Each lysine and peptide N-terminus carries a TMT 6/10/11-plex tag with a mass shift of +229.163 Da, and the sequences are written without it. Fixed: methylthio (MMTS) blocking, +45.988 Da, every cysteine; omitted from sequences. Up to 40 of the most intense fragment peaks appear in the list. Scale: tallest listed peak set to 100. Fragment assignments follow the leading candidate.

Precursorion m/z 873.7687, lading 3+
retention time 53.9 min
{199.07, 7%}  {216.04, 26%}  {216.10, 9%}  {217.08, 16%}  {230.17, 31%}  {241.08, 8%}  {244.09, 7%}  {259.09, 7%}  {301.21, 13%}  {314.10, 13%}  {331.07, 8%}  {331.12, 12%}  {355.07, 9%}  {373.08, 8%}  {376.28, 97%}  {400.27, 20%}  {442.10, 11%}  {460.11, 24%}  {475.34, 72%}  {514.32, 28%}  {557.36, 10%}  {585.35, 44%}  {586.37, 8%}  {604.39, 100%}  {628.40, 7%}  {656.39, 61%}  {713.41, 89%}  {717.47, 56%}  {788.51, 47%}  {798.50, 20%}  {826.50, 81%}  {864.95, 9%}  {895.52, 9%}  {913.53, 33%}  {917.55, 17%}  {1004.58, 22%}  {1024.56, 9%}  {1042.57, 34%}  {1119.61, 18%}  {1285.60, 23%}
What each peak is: 376.28 = y1 | 475.34 = y2 | 604.39 = y3 | 717.47 = y4 | 788.51 = y5 | 917.55 = y6 | 1004.58 = y7 | 1119.61 = y8 | 301.21 = b1 | 400.27 = b2 | 514.32 = b3 | 585.35 = b4 | 656.39 = b5 | 713.41 = b6 | 826.50 = b7 | 913.53 = b8 | 1042.57 = b9 | 1285.60 = b10 | 586.37 = y3-18 | 895.52 = b8-18 | 1024.56 = b9-18 | 557.36 = a4 | 628.40 = a5 | 798.50 = a7 | 199.07 = int. SE-18 | 216.10 = int. SQ | 217.08 = int. SE | 244.09 = int. QD | 331.07 = int. Y[+79.9663]S | 331.12 = int. SQD | 355.07 = int. EY[+79.9663]-18 | 373.08 = int. EY[+79.9663] | 442.10 = int. SEY[+79.9663]-18 | 460.11 = int. SEY[+79.9663] | 216.04 = immonium Y(ph) | 230.17 = whole tag
Best candidate: AVNAAGLSEY[+79.9663]SQDSEAIEVK, 75%; alternatively AVNAAGLSEYS[+79.9663]QDSEAIEVK, 20%
Too few site-determining ions to place the modification firmly.

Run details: The sample under study is from Mus musculus. Sample conditions: strain: C57BL/6J; material: quadriceps muscle; extract: TiO2 phosphopeptide enrichment (acetyl-lysine flow-through); sex: female; mixed groups: young, aged, aged + Corylin, pooled reference. Enzyme: trypsin. Spectra were acquired on Orbitrap Fusion Lumos.